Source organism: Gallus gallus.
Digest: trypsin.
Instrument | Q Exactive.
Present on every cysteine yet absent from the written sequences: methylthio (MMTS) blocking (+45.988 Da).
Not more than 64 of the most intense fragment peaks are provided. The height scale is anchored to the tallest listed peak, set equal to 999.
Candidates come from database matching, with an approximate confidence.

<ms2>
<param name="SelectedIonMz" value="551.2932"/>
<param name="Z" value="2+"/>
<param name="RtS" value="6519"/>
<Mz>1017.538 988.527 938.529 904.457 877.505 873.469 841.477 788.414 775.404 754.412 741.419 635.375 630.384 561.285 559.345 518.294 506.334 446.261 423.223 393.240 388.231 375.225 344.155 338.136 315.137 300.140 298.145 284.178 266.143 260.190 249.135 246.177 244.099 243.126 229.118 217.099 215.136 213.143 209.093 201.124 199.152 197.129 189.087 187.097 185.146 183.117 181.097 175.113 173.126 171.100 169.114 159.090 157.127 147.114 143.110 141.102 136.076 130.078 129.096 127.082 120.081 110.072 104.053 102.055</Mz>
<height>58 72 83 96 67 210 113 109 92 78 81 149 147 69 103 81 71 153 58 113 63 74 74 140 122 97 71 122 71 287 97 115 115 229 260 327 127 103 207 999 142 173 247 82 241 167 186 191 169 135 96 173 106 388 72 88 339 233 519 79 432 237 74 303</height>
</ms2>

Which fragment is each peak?
* 147.11 = y1 +K
* 375.23 = y3 +DL
* 446.26 = y4 +A
* 559.35 = y5 +L
* 630.38 = y6 +A
* 873.47 = y8 +DQ
* 229.12 = b2 +DL
* 741.42 = y7-NH3
* 201.12 = a2

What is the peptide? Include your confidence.
DLDQALADLK
Chance of being right: 0.99

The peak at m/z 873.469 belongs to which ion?
The ion at m/z 873.469 is y8, corresponding to the last 8 residues (DQALADLK), charge 1+.

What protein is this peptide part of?
Peptidyl-prolyl cis-trans isomerase D (PPID, E1BXG9), residues 322 to 331.